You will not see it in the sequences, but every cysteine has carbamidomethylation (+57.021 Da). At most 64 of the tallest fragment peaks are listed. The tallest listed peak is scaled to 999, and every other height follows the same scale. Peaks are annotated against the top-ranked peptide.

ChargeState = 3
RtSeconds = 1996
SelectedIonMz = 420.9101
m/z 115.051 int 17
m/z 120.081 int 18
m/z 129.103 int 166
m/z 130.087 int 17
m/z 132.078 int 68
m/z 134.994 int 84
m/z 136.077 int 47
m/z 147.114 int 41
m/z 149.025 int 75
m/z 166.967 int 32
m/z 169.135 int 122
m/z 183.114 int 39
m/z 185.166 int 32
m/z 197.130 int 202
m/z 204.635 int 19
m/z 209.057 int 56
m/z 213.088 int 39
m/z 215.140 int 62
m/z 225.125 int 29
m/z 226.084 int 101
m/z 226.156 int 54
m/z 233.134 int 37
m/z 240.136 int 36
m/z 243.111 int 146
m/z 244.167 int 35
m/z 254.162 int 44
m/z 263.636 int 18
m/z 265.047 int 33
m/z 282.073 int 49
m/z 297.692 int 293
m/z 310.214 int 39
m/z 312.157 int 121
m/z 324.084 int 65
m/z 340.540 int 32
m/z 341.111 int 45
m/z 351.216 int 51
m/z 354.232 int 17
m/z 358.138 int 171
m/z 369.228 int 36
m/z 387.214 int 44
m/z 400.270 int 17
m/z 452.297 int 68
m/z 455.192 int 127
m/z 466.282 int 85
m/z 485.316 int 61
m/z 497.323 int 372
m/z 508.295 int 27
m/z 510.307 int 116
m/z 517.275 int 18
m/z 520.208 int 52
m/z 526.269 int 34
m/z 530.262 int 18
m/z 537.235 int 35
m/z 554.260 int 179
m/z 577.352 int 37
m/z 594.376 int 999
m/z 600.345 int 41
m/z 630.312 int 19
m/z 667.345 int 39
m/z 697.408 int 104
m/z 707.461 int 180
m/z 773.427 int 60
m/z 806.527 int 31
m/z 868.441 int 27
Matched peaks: y5 at 594.376, y4 at 497.323, y5^2 at 297.692, internal PV at 197.130, y6 at 707.461, b5 at 554.260, b3 at 358.138, y1-H2O at 129.103, b2 at 243.111, b4 at 455.192, internal PV-CO at 169.135, internal DPV at 312.157, b2-NH3 at 226.084, y8^2 at 452.297, y2-H2O at 226.156, internal PPR at 351.216, b3-NH3 at 341.111, internal PR at 254.162, y1 at 147.114, internal DP at 213.088, internal PVL at 310.214, b6 at 667.345, y5-NH3 at 577.352, b5-NH3 at 537.235, y2 at 244.167, a5 at 526.269, y7 at 806.527, y3 at 400.270, y6^2 at 354.232, y1-NH3 at 130.087
Possible peptides:
- NQDPVLPPRPK - 99%
Precursor error: +7.8 ppm
Matched intensity: 71%
Taxon: Homo sapiens

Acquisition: The origin of the sample is Homo sapiens. Proteolysis: trypsin. MS2 fragmentation method: HCD.